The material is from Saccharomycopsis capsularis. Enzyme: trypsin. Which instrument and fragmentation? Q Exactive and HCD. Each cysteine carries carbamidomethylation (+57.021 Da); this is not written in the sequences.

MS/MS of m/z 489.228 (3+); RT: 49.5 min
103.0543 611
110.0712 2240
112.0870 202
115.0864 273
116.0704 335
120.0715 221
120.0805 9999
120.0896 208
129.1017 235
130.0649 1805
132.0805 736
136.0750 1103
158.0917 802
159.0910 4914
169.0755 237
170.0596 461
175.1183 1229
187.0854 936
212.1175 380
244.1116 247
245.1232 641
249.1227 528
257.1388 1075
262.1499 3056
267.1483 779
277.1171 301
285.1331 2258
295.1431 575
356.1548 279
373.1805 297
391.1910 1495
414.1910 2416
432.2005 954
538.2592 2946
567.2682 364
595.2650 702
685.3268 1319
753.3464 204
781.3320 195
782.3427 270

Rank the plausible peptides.
HFFYWFFESR
P(correct): 99%

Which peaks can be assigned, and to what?
175.1183 = y1 | 262.1499 = y2 | 391.1910 = y3 | 538.2592 = y4 | 685.3268 = y5 | 285.1331 = b2 | 432.2005 = b3 | 595.2650 = b4 | 158.0917 = y1-NH3 | 245.1232 = y2-NH3 | 373.1805 = y3-H2O | 414.1910 = b3-H2O | 257.1388 = a2 | 567.2682 = a4 | 249.1227 = int(FE-CO) | 267.1483 = int(FF-CO) | 277.1171 = int(FE) | 295.1431 = int(FF) | 110.0712 = imm H | 112.0870 = imm R-NH3 | 120.0805 = imm F | 136.0750 = imm Y | 159.0910 = imm W

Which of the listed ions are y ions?
y1, y2, y3, y4 and y5.

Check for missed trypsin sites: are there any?
None were missed.

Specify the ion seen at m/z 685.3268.
The ion y5 accounts for m/z 685.3268: the last 5 residues (FFESR), charge 1+.